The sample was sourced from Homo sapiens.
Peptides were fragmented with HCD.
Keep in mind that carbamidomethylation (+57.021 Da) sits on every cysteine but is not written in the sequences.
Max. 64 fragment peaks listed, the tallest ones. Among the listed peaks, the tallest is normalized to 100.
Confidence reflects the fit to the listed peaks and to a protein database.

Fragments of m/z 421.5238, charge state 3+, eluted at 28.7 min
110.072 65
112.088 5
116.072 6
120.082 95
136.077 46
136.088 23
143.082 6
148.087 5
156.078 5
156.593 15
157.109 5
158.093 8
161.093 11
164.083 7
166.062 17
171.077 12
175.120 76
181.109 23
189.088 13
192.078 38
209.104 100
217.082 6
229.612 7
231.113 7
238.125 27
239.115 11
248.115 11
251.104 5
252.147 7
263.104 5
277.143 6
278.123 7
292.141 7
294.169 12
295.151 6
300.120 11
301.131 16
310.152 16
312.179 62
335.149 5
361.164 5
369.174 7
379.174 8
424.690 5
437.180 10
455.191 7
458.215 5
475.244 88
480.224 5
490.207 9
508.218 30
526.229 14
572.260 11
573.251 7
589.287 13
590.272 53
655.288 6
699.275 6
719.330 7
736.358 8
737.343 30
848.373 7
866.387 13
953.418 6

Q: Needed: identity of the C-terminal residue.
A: Arginine (R)

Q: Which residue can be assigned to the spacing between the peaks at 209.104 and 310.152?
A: The step is 101.048; threonine (T) has residue mass 101.048 and matches it.

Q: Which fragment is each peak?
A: 175.12 is y1 | 312.18 is y2 | 156.59 is y2^2 | 475.24 is y3 | 238.13 is y3^2 | 590.27 is y4 | 737.34 is y5 | 369.17 is y5^2 | 866.39 is y6 | 953.42 is y7 | 209.10 is b2 | 310.15 is b3 | 526.23 is b5 | 157.11 is y1-18 | 158.09 is y1-17 | 294.17 is y2-18 | 295.15 is y2-17 | 458.22 is y3-17 | 229.61 is y3-17^2 | 572.26 is y4-18 | 573.25 is y4-17 | 848.37 is y6-18 | 424.69 is y6-18^2 | 292.14 is b3-18 | 379.17 is b4-18 | 508.22 is b5-18 | 655.29 is b6-18 | 181.11 is a2 | 161.09 is int. TS-28 | 171.08 is int. TS-18 | 189.09 is int. TS | 217.08 is int. SE | 239.12 is int. HT | 263.10 is int. FN(+0.98) | 301.13 is int. YH | 455.19 is int. HTSE | 110.07 is imm(H) | 112.09 is imm(R-17) | 120.08 is imm(F) | 136.08 is imm(Y)

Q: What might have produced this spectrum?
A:
1. AHTSEFN(+0.98)YHR - 99%

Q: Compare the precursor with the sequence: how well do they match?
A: The calculated value is m/z 421.5231, and the resulting error is +1.6 ppm.